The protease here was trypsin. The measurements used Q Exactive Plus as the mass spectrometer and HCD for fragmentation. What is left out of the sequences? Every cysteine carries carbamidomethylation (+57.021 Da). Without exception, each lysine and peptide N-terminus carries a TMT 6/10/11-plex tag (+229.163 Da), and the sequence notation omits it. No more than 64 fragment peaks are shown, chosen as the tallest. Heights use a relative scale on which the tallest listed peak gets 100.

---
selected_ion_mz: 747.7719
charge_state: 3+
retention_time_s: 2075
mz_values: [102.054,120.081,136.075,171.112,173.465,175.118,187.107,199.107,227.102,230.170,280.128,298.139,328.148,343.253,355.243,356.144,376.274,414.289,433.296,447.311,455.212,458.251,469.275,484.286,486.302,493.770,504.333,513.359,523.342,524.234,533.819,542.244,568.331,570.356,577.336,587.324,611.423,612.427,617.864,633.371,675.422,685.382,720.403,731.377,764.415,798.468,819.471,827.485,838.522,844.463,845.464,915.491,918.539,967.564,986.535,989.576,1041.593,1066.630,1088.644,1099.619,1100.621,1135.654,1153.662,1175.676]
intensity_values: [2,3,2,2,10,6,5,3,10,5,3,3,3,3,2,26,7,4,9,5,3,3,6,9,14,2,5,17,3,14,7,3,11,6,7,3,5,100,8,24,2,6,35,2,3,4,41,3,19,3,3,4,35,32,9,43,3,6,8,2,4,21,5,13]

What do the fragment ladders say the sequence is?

For the precursor at m/z 747.7719 in charge state 3+, the neutral mass is 2240.294 Da.

Reading the y ions from the C-terminus, with water plus a proton (19.018) as the start:
y1 175.118: +156.100 = R
y? 486.302: +311.184 = a stretch of undetermined residues
y? 633.371: +147.069 = F
y? 720.403: +87.032 = S
y? 819.471: +99.068 = V
y? 918.539: +99.068 = V
y? 989.576: +71.037 = A
y? 1088.644: +99.068 = V
y? 1175.676: +87.032 = S
The gap from the last y ion to the whole peptide (MH+) is 1065.63, which corresponds to a stretch of undetermined residues

b series, N-terminal end first, starting from the mass of a proton (1.007):
b1 343.253: +342.246 = L/I with the terminal +229.16
b2 414.289: +71.036 = A
b3 513.359: +99.070 = V
b4 612.427: +99.068 = V
b6 838.522: +226.095 = a gap consistent with E + P
b7 967.564: +129.042 = E
b8 1066.630: +99.066 = V
b9 1153.662: +87.032 = S

Combined: LAVV[226.095 Da]EVSVAVVSF[311.184 Da]R. These steps give only the mass of each gap. Mass does not tell L from I, so L stands for either.

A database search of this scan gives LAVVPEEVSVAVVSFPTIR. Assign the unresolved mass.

- PE: calculated 226.095, observed 226.095
- PTI: calculated 311.185, observed 311.184
Whole peptide: calculated 2240.298 Da, measured 2240.294.

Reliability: very strong, 99%
Annotation: [(102.054, "E immonium"), (120.081, "F immonium"), (171.112, "int. AV"), (175.118, "y1"), (187.107, "int. VS"), (199.107, "int. PT"), (227.102, "int. PE"), (230.170, "cleaved tag"), (343.253, "b1"), (356.144, "int. PEE"), (414.289, "b2"), (455.212, "int. VPEE"), (469.275, "y4-NH3"), (486.302, "y4"), (513.359, "b3"), (542.244, "int. PEEVS"), (612.427, "b4"), (633.371, "y5"), (720.403, "y6"), (819.471, "y7"), (838.522, "b6"), (918.539, "y8"), (967.564, "b7"), (989.576, "y9"), (1066.630, "b8"), (1088.644, "y10"), (1135.654, "b9-H2O"), (1153.662, "b9"), (1175.676, "y11")]